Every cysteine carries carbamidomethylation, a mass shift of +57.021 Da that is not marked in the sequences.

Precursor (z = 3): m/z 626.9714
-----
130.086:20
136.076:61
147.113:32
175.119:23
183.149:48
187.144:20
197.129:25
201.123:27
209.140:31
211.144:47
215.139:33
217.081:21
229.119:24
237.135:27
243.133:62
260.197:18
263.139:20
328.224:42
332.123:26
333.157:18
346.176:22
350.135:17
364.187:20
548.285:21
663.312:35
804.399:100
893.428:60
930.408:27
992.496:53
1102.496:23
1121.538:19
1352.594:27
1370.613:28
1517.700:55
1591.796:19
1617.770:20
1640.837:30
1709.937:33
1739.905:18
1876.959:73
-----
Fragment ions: y3+ at 328.224, b8+ at 930.408, b10+ at 1102.496, b13-H2O+ at 1370.613, imm(Y) at 136.076
Plausible peptides: {"NKDNQCGIATQASYPLV": 0.60}
Neutral mass: 1877.892 Da

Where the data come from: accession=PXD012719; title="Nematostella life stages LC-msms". This sample is of Nematostella vectensis origin. Digested with trypsin. MS/MS acquired on Q Exactive. Processing: isotope clusters collapsed and converted to charge 1; other peaks left as measured.